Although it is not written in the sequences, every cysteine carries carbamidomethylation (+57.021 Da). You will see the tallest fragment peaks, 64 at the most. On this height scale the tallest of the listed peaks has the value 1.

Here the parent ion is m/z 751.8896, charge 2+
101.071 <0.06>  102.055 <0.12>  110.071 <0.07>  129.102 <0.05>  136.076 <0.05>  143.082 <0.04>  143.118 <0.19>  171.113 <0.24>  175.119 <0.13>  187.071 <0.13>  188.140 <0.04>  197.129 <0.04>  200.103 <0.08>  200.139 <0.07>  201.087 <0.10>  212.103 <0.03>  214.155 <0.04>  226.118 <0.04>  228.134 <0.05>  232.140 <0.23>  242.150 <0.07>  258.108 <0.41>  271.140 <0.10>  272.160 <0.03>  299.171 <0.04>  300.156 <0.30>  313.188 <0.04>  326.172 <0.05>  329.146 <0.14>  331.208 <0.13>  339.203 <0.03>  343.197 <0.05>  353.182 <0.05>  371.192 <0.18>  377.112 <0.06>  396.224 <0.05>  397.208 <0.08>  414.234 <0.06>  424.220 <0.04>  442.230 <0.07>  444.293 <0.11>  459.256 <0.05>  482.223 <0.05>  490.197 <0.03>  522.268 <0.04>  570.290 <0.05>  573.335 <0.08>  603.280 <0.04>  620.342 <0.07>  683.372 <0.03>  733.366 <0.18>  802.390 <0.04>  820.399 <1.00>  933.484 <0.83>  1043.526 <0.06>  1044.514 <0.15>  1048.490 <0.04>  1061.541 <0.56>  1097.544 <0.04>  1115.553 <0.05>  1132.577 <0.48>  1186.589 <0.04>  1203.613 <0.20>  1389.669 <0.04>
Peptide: LGEAAQLSCQ[Deamidated]IVGR
Conf.: secure, 99%
PTMs: deamidation on Q10
Molecular formula: C62H107N19O22S
Theoretical neutral mass: 1501.7559 Da
Protein match: Titin (TTN, Q8WZ42)
Protein positions: 31473-31486
Species: Homo sapiens
Residues whose order the peaks leave open: none
Fragment annotation: 101.071: imm(Q), 102.055: imm(E), 143.082: internal AA, 143.118: a2, 171.113: b2, 175.119: y1, 187.071: internal GE, 200.103: internal AQ, 201.087: internal EA, 214.155: internal QL-28, 232.140: y2, 242.150: internal QL, 258.108: internal GEA, 271.140: internal AAQ, 272.160: a3, 300.156: b3, 313.188: internal AQL, 329.146: internal GEAA, 331.208: y3, 343.197: a4, 353.182: b4-18, 371.192: b4, 377.112: internal SCQ[Deamidated], 414.234: a5, 424.220: b5-18, 442.230: b5, 444.293: y4, 490.197: internal LSCQ[Deamidated], 522.268: y9-18^2, 570.290: b6, 573.335: y5, 683.372: b7, 733.366: y6, 802.390: y7-18, 820.399: y7, 933.484: y8, 1043.526: y9-18, 1044.514: y9-17, 1061.541: y9, 1115.553: y10-17, 1132.577: y10, 1186.589: y11-17, 1203.613: y11, 1389.669: y13

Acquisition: Sample species: Homo sapiens. Sample details: clinical group: histologically normal; time: adult; material: heart; extract: basic reversed-phase peptide fractionation; method: basic reversed-phase fractionation, LTQ Orbitrap Velos; fraction: 06. Digestion enzyme: trypsin. These are HCD spectra.